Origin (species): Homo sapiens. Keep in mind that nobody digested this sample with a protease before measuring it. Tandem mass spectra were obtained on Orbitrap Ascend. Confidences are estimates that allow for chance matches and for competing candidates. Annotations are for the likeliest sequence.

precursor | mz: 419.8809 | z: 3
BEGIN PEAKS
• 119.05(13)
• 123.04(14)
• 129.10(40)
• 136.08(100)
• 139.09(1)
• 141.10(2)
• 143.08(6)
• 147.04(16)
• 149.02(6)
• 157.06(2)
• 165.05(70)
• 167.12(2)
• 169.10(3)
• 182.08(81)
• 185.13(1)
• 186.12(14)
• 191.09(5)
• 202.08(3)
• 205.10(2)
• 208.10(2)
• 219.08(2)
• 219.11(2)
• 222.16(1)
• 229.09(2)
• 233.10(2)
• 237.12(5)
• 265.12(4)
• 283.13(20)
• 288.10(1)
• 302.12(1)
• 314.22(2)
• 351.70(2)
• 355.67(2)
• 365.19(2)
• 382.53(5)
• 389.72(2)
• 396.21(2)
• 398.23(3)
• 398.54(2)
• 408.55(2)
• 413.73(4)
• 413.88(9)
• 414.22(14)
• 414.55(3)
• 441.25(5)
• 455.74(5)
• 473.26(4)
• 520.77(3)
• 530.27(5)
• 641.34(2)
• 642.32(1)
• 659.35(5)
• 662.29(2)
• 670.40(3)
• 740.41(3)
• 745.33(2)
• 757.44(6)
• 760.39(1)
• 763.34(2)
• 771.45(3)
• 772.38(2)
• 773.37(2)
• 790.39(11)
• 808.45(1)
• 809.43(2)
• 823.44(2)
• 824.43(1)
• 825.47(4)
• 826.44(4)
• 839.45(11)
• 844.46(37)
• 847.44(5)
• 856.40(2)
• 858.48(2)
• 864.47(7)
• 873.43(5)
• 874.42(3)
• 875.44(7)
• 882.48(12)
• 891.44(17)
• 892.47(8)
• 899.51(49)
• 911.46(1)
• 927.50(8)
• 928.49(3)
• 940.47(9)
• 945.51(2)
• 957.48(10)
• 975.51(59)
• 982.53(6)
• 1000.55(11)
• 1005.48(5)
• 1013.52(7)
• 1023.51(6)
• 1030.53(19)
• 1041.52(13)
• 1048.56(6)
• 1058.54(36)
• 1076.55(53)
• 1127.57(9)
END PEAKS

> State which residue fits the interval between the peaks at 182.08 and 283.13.
Measured gap 101.05 versus residue mass 101.05: a match to threonine (T).

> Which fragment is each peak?
136.08 = imm. Y; 169.10 = b2-NH3; 182.08 = y1; 186.12 = b2; 191.09 = int. SM-CO; 205.10 = int. MT-CO; 219.08 = int. SM; 229.09 = int. NN; 233.10 = int. MT; 265.12 = y2-H2O; 283.13 = y2; 314.22 = b3; 413.73 = b8-H2O^2; 413.88 = parent-H2O^3; 414.22 = b8-NH3^2; 530.27 = b10-NH3^2; 670.40 = b6; 740.41 = b7-NH3; 757.44 = b7; 844.46 = b8; 975.51 = b9; 1048.56 = a10; 1058.54 = b10-H2O; 1076.55 = b10

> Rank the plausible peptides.
GKKKNNSSMTY
Confidence: firm
Also possible: none close

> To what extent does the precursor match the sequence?
Expected m/z 419.8801; deviation +2.0 ppm.

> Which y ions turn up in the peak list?
y1 and y2.